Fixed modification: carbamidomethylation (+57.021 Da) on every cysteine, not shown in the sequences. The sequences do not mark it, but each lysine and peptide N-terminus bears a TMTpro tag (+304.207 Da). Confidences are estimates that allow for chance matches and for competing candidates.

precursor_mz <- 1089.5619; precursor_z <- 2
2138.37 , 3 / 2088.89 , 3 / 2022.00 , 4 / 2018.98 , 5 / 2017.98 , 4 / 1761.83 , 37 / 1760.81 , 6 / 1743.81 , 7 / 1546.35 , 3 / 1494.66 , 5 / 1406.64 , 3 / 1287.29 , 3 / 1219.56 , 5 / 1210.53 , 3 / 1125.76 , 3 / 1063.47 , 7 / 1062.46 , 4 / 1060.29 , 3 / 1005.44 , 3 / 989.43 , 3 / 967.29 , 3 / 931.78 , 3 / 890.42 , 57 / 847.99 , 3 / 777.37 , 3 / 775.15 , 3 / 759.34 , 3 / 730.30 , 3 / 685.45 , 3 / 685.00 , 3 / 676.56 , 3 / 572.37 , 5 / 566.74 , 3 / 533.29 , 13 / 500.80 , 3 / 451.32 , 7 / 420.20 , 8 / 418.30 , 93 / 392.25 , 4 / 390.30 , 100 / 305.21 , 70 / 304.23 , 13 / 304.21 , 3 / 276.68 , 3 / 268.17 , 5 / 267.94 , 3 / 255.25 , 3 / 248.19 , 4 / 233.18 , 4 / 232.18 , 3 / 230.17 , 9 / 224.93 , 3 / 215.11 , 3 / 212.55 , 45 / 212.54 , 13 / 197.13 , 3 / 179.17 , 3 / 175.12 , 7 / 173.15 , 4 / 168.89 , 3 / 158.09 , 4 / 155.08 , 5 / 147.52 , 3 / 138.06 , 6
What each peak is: int(PG) (155.08), y1-NH3 (158.09), y1 (175.12), y2-NH3 (215.11), int(PGI) (268.17), tag ion (305.21), a1 (390.30), b1 (418.30), y4 (420.20), y5 (533.29), b3 (572.37), b4 (685.45), y7-NH3 (759.34), y9 (890.42), y10 (1005.44), y11 (1062.46), y15 (1406.64), y19-NH3 (1743.81), y19 (1760.81)
Top hit: IPGISSTGVGDGGNELGMGR
Assignment confidence: very strong
Molecular formula: C84[13C]7H153N25[15N]2O32S; Monoisotopic mass: 2177.1071 Da; Intensity explained: 61%; Bond coverage: 10 of 19; Residues whose order the peaks leave open: P2-G3, S6-V9, G12-E15, G17-G19

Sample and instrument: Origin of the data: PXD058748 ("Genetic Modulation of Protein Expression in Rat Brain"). Organism: Rattus norvegicus. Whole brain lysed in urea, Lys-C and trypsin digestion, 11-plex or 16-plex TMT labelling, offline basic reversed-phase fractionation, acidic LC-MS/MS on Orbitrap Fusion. Sample details: material: whole brain. The protease used was trypsin. Peptides were fragmented with HCD and the spectra were recorded on Orbitrap Fusion.